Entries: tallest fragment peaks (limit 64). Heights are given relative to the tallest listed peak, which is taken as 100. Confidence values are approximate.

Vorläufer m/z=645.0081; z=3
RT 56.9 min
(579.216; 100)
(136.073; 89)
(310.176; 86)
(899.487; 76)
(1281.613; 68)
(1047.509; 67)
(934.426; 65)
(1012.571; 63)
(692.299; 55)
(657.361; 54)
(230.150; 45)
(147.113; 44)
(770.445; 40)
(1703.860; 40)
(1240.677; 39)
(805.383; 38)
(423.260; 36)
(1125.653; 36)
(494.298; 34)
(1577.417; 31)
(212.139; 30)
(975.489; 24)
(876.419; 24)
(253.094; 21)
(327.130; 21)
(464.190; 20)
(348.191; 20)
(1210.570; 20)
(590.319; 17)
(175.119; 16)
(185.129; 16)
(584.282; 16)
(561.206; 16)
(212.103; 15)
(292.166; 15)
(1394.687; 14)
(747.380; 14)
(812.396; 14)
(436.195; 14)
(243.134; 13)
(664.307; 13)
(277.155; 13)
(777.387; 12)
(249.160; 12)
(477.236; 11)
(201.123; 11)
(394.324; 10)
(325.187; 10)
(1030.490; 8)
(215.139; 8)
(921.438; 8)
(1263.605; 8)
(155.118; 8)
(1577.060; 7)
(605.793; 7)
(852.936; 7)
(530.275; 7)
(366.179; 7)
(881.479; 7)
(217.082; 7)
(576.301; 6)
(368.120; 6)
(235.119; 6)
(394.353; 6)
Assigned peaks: y1 +K 147.11, y2 +Y 310.18, y3 +L 423.26, y4 +A 494.30, y5 +Y 657.36, y6 +L 770.45, y7 +E 899.49, y8 +L 1012.57, y9 +L 1125.65, y10 +D 1240.68, y14 1703.86, b2 +TK 230.15, b8 921.44, y2-H2O 292.17, y7-H2O 881.48, b2-H2O 212.14, int. AL 185.13, int. PN 212.10, int. LE-CO 215.14, int. LE 243.13, int. LY-CO 249.16, int. DH 253.09, int. LY 277.16, int. PND 327.13, int. LYA 348.19, int. HDL 366.18, int. DHD 368.12, int. PNDH 464.19, int. ELYA 477.24, int. PNDHD 579.22, int. PNDHDL 692.30, imm. Y 136.07
Proposed peptide: TKPNDHDLLELYALYK
Posterior probability: 0.99
PTMs: none
Monoisotopic mass: 1931.9993 Da
Backbone bonds with an ion: 11 of 15
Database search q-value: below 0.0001
Protein match: ACB domain-containing protein (A0A5K4F4D1)
Protein positions: 19-34
Protein's organism: Schistosoma mansoni
Order not shown by the fragments: T1-K2, P3-H6

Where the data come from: Species sampled: Schistosoma mansoni. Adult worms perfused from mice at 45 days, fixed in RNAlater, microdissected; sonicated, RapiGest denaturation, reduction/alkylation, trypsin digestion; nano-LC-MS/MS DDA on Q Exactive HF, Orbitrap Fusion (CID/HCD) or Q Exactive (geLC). The sample: material: esophageal fragment; time: adult, 45 days after mouse infection. Digestion enzyme: trypsin.